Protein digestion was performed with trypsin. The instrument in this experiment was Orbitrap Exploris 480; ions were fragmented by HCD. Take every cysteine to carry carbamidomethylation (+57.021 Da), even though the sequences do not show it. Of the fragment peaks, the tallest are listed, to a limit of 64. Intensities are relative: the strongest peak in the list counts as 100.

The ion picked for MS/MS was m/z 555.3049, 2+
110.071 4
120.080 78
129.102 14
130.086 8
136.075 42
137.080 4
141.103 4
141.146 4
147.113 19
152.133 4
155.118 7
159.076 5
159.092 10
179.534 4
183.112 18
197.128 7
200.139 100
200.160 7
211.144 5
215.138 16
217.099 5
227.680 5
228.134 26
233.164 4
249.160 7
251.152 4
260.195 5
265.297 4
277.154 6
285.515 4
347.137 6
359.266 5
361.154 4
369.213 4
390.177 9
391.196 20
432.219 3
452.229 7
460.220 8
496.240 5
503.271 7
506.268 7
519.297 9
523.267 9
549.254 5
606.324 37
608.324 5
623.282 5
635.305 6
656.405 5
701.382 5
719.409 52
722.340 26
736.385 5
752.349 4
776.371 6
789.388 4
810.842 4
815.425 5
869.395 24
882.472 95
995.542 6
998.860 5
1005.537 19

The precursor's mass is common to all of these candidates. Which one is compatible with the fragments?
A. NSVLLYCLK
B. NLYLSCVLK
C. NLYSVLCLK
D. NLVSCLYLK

B (NLYLSCVLK). b and y ions that find a matching peak: 3 for A, 10 for B, 7 for C and 5 for D.

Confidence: 0.99
Assigned peaks: 200.14 = a2, 882.47 = y7, 719.41 = y6, 136.08 = imm Y, 606.32 = y5, 228.13 = b2, 391.20 = b3, 147.11 = y1, 129.10 = y1-H2O, 519.30 = y4, 130.09 = y1-NH3, 460.22 = internal-LSCV, 249.16 = internal-LY-CO, 277.15 = internal-LY, 347.14 = internal-SCV, 995.54 = y8, 260.20 = y2, 359.27 = y3, 361.15 = internal-LSC, 137.08 = imm Y M+1